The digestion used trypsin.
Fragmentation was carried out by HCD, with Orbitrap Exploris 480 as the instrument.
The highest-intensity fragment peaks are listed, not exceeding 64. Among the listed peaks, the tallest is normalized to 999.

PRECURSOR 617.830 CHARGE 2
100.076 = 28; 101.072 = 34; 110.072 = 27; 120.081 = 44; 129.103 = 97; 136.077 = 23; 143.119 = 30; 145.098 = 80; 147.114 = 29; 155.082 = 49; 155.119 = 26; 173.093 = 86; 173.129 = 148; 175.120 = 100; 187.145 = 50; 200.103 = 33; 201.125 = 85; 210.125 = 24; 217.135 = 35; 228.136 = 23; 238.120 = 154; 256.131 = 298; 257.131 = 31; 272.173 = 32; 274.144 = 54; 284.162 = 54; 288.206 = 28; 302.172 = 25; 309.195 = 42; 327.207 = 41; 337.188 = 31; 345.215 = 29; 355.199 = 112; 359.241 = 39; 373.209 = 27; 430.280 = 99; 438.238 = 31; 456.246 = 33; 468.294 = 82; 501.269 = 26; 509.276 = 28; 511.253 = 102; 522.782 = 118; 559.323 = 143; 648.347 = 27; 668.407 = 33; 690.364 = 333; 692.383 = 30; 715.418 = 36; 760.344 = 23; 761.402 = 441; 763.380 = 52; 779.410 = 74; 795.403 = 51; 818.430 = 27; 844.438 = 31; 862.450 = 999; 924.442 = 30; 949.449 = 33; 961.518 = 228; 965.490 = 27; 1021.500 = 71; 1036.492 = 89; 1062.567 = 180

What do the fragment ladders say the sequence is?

Taking the precursor at m/z 617.830 with its charge of 2+, we get a neutral mass of 1233.645 Da.

y-ion ladder, read starting at the C-terminus, from H2O plus a proton (19.018):
y1 175.120: +156.102 = R
y2 288.206: +113.086 = L/I
y3 359.241: +71.035 = A
y4 430.280: +71.039 = A
y5 559.323: +129.043 = E
y6 690.364: +131.041 = M
y7 761.402: +71.038 = A
y8 862.450: +101.048 = T
y9 961.518: +99.068 = V
y10 1062.567: +101.049 = T
Delta (MH+ - last y): 172.09 = possibly A + T

The b series is read from the N-terminus and starts from a proton (1.007):
b2 173.093: +172.086 = possibly A + T
b3 274.144: +101.051 = T
b4 373.209: +99.065 = V

Reading, N- to C-terminus: (172.086 Da)TVTAMEAALR (unresolved stretches are given as masses). I and L are not distinguished.

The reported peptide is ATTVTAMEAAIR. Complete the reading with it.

Gap 172.086 -> AT (172.085)
The peptide's calculated mass is 1233.639 Da.

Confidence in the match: 0.99
Fragment ions: [(175.120, "y1+"), (288.206, "y2+"), (359.241, "y3+"), (430.280, "y4+"), (559.323, "y5+"), (690.364, "y6+"), (761.402, "y7+"), (862.450, "y8+"), (961.518, "y9+"), (1062.567, "y10+"), (173.093, "b2+"), (274.144, "b3+"), (373.209, "b4+"), (844.438, "y8-H2O+"), (522.782, "y10-H2O++"), (155.082, "b2-H2O+"), (256.131, "b3-H2O+"), (355.199, "b4-H2O+"), (456.246, "b5-H2O+"), (145.098, "a2+"), (345.215, "a4+"), (173.129, "int TV-CO"), (201.125, "int TV"), (284.162, "int TTV-H2O"), (302.172, "int TTV")]